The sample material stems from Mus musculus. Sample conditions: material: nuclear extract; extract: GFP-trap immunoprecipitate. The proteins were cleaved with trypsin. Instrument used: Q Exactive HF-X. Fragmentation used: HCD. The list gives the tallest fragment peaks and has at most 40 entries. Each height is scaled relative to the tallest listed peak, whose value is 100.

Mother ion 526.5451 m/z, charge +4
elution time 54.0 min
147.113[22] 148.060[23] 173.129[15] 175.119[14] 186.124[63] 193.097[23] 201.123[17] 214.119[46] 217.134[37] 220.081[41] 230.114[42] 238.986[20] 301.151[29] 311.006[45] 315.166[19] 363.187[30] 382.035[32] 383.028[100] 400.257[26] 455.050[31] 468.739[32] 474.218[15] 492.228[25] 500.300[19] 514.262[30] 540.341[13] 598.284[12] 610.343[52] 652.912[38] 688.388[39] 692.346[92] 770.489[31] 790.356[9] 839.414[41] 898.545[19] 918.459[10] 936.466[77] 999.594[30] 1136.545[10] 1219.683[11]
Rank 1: VNNSSLIGVGYTQTLRPGVK
Assignment confidence: high, 90%
Runners-up: n/a
Chemical formula: C92H155N27O29
Calculated mass: 2102.1484 Da
Matched intensity: 29%
Bonds covered: 9 of 19
Protein match: Non-selective voltage-gated ion channel VDAC2 (Vdac2, Q60930)
Protein positions: 249-268
Species: Mus musculus
Stretches of unproven order: V1-N2, N3-I7, G8-V9, G10-Y11, T14-L15, P17-V19
Identified fragments: 186.124 y5(3+); 610.343 y11(2+); 214.119 b2; 688.388 y13(2+); 770.489 y7; 999.594 y9; 400.257 y4; 147.113 y1; 500.300 y9(2+); 898.545 y8; 598.284 b6-NH3; 1219.683 y11
Probably mixed in: NVTQAEPFSLETDK (3+), giving 315.166 b3; 363.187 y3; 492.228 y4; 514.262 b5; 692.346 y6; 839.414 y7; 936.466 y8; 1136.545 y10